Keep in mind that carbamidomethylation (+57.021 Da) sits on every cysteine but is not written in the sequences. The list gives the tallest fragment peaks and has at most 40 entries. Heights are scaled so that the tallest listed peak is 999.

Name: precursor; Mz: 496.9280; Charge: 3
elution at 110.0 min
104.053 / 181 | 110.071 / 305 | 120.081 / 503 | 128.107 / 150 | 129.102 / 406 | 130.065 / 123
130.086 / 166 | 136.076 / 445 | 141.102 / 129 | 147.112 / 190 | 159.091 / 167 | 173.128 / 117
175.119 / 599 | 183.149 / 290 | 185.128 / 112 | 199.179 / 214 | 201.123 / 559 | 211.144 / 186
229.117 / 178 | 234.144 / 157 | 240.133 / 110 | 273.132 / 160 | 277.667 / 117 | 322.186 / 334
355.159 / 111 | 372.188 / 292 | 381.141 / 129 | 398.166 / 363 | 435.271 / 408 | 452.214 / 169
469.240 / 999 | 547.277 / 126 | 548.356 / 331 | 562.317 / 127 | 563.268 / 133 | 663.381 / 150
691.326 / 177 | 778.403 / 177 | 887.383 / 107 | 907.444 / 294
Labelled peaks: 469.24 (b4), 175.12 (y1), 201.12 (internal-DL-CO), 120.08 (immonium F), 435.27 (y3), 322.19 (y2), 548.36 (y4), 907.44 (y7), 372.19 (b3), 183.15 (internal-PI-CO), 211.14 (internal-PI), 229.12 (internal-DL), 778.40 (y6), 452.21 (b4-NH3), 663.38 (y5), 355.16 (b3-NH3), 240.13 (b2-H2O)
Assignment: KENPIEDDLIFR
Posterior probability: 99%
Calculated mass: 1487.7620 Da | Precursor mass error: +0.1 ppm | Intensity explained: 57% | Observed mass: 1487.762 Da | Order taken from the database: K1-N3

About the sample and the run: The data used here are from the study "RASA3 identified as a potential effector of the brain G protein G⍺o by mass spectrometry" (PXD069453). The sample derives from Mus musculus. The sample: material: whole brain lysate immunoprecipitate; treatment: control IgG IP; extract: gel plug in-gel tryptic digest. The digest was prepared with trypsin. Instrument used: Q Exactive Plus.